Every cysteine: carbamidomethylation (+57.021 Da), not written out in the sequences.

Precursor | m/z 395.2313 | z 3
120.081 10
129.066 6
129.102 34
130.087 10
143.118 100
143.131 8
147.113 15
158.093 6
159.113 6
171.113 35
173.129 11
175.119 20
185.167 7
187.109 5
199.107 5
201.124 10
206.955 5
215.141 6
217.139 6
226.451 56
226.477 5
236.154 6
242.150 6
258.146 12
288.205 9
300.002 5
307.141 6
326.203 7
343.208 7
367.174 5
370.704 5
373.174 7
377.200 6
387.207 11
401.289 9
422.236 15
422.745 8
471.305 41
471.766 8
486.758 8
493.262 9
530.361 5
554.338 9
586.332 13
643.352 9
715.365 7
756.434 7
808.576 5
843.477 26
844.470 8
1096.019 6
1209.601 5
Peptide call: AVAVSGLDPARK [99%]
Modifications: none; Calculated monoisotopic mass: 1182.6721 Da; Precursor mass error: -0.0 ppm; Matched intensity: 53%; Backbone bonds with an ion: 7 of 11; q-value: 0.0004; Protein match: Tenascin-X (TNXB, P22105); Protein positions: 3314-3325
What each peak is: 129.102 -> y1-H2O; 130.087 -> y1-NH3; 143.118 -> a2; 147.113 -> y1; 159.113 -> internal VS-CO; 171.113 -> b2; 187.109 -> internal VS; 236.154 -> y4++; 242.150 -> b3; 258.146 -> internal AVS; 373.174 -> internal SGLD; 422.236 -> y8++; 471.305 -> y4; 471.766 -> y9++; 586.332 -> y5; 756.434 -> y7; 843.477 -> y8

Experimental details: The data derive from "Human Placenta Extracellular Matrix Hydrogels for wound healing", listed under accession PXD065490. The origin of the sample is Homo sapiens. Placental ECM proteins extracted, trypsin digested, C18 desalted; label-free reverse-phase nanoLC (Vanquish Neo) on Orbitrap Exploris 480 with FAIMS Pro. Sample conditions: material: decellularized placental extracellular matrix. Cleavage enzyme: trypsin. Instrument used: Orbitrap Exploris 480.